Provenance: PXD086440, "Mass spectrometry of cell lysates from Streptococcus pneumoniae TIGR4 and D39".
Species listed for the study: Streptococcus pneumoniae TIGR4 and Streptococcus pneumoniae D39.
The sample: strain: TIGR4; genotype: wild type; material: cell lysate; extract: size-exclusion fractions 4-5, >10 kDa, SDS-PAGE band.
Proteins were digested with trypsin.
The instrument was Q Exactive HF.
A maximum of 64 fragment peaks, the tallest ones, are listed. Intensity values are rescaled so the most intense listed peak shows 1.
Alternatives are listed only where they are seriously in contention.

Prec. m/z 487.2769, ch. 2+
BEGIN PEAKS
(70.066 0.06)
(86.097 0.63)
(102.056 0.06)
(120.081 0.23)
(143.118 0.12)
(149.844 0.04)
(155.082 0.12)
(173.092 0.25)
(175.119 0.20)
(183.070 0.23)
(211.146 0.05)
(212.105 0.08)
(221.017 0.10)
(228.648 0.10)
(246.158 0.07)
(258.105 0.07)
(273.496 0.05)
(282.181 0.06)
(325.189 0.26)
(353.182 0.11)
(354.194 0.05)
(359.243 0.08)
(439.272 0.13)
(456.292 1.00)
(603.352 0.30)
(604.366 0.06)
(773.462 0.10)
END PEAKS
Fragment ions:
  175.119 y1 +R
  246.158 y2 +A
  359.243 y3 +L
  456.292 y4 +P
  228.648 y4^2
  603.352 y5 +F
  773.462 y7 +GL
  258.105 b3 +EAG
  439.272 y4-NH3
  353.182 b4-H2O
  102.056 a1
  173.092 a2
  282.181 PLA internal
  70.066 P immonium
  86.097 L/I immonium
  120.081 F immonium
Proposed peptide: EAGLFPLAR [99%]
Chemical formula: C45H72N12O12 | Calculated mass: 972.5393 Da | Mass error: -0.0 ppm | Explained intensity: 75% | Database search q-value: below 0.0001 | Species: Streptococcus pneumoniae | Precursor neutral mass: 972.539 Da